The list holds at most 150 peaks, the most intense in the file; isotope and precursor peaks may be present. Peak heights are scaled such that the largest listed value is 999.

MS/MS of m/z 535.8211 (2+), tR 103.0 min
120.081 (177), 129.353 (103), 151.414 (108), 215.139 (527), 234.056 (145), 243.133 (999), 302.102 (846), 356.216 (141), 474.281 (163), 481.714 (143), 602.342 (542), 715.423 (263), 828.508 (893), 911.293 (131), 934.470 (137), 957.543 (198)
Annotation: 474.281 -> y3 +WLR; 602.342 -> y4 +Q; 715.423 -> y5 +I; 828.508 -> y6 +L; 957.543 -> y7 +E; 243.133 -> b2 +IE; 356.216 -> b3 +L; 215.139 -> a2
First choice: IELIQWLR (confidence 99%)
Modified residues: none; Matched intensity: 68%; Backbone bonds with an ion: 5 of 7; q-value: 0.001; Residues the ladder does not order: W6-R8

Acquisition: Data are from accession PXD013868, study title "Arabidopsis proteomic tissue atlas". The sample material stems from Arabidopsis thaliana. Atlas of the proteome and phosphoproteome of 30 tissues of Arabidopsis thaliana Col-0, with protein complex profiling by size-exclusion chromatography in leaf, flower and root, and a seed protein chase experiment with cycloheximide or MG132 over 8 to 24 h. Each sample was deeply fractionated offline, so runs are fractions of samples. Proteins were digested with trypsin. Acquisition: HCD on Q Exactive HF.